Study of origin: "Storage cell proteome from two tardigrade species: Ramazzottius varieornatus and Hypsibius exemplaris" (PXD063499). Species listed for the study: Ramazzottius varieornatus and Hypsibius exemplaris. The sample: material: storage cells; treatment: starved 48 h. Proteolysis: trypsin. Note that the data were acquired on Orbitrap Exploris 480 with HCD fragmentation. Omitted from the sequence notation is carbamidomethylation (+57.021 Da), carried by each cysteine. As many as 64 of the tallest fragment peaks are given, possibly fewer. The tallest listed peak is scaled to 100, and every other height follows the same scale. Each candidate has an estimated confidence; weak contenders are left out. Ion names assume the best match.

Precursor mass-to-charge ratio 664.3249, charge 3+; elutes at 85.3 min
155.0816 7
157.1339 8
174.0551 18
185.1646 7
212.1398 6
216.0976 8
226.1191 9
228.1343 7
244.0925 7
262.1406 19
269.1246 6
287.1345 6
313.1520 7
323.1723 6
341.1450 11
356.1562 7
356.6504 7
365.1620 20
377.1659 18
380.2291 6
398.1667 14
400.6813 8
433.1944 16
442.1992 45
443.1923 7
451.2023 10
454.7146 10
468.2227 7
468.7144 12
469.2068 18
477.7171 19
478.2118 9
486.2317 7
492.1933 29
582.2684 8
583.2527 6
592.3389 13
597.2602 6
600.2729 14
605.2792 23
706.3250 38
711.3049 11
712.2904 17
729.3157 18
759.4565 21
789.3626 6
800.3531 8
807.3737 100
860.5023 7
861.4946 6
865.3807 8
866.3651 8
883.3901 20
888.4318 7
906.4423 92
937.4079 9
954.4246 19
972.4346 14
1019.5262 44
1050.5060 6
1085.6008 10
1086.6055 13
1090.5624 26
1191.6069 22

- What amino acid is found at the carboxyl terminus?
  The residue is lysine (K).

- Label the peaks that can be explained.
  262.1406 (y2 +DK); 377.1659 (y3 +D); 492.1933 (y4 +D); 605.2792 (y5 +I); 706.3250 (y6 +T); 807.3737 (y7 +T); 906.4423 (y8 +V); 1019.5262 (y9 +I); 1090.5624 (y10 +A); 1191.6069 (y11 +T); 888.4318 (y18 2+); 216.0976 (b2 +QS); 287.1345 (b3 +A); 486.2317 (b6 +AGA); 600.2729 (b7 +N); 729.3157 (b8 +E); 800.3531 (b9 +A); 972.4346 (b11 +TA); 789.3626 (y7-H2O); 269.1246 (b3-H2O); 341.1450 (b4-NH3); 398.1667 (b5-NH3); 468.2227 (b6-H2O); 469.2068 (b6-NH3); 582.2684 (b7-H2O); 583.2527 (b7-NH3); 711.3049 (b8-H2O); 712.2904 (b8-NH3); 883.3901 (b10-H2O); 954.4246 (b11-H2O); 244.0925 (int(NE))

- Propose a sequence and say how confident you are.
  QSAAGANEATAIVTTIDDDK, probability 99%

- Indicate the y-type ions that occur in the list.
  y2, y3, y4, y5, y6, y7, y8, y9, y10, y11 and y18.